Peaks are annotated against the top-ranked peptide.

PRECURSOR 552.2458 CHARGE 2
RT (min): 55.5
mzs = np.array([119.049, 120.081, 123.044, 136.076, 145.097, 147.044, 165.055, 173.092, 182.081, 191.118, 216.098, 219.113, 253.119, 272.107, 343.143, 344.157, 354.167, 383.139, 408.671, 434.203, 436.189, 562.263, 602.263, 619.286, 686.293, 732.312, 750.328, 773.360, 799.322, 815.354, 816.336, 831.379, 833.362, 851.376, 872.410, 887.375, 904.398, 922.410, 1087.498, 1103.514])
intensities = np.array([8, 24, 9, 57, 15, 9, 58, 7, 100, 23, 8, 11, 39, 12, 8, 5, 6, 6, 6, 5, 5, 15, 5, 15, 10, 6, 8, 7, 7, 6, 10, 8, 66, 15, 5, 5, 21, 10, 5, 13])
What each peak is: y1 = 182.081; b8-H2O = 833.362; imm(Y) = 136.076; y2 = 253.119; imm(F) = 120.081; a2 = 191.118; b9-H2O = 904.398; internal TA-CO = 145.097; b6 = 619.286; b8 = 851.376; b5 = 562.263; b2 = 219.113; b9 = 922.410; internal SQ = 216.098; b7 = 750.328; internal TA = 173.092; y3 = 354.167; b7-H2O = 732.312; b4 = 434.203; b6-NH3 = 602.263; internal SQQ = 344.157
Candidate: FASQQGMTAY
Confidence: 0.99
Mods: none
Molecular formula: C48H70N12O16S
Monoisotopic mass: 1102.4753 Da
Mass error: +1.5 ppm
Intensity explained: 70%
Bonds covered: 7 of 9
From protein: Calponin-1 (CNN1, P51911)
Position in protein: 173-182

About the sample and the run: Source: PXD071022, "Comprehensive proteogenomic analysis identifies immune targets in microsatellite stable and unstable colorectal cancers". Taxon: Homo sapiens. The peptides were not produced by a protease digestion step. Acquisition instrument: Orbitrap Ascend.